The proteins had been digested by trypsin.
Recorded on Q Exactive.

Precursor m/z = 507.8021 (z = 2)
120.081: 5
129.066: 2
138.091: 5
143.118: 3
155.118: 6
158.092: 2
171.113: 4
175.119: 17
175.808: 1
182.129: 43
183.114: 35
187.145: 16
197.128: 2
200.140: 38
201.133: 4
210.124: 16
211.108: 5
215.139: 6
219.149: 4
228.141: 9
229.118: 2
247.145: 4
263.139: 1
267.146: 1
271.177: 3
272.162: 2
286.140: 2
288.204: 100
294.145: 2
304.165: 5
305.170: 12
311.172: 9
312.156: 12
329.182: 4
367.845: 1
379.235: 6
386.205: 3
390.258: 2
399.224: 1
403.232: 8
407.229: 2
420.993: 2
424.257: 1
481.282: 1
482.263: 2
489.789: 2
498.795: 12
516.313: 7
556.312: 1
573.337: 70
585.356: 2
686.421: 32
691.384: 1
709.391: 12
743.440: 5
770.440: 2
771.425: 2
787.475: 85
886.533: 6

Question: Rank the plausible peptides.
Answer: QVTLGLDLR (99%)

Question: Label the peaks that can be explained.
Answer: 143.118: int LG-CO | 158.092: y1-NH3 | 171.113: int LG | 175.119: y1 | 187.145: int TL-CO | 197.128: int TL-H2O | 200.140: a2 | 210.124: b2-H2O | 211.108: b2-NH3 | 215.139: int TL | 229.118: int LD | 271.177: y2-NH3 | 272.162: int TLG | 286.140: int GLD | 288.204: y2 | 311.172: b3-H2O | 312.156: b3-NH3 | 329.182: b3 | 386.205: y3-NH3 | 399.224: int LGLD | 403.232: y3 | 424.257: b4-H2O | 481.282: b5-H2O | 482.263: b5-NH3 | 498.795: precursor-H2O 2+ | 516.313: y4 | 556.312: y5-NH3 | 573.337: y5 | 686.421: y6 | 709.391: b7-H2O | 770.440: y7-NH3 | 787.475: y7 | 886.533: y8

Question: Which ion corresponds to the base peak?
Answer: That peak, m/z 288.204, is y2: the last 2 residues (LR), charge 1+.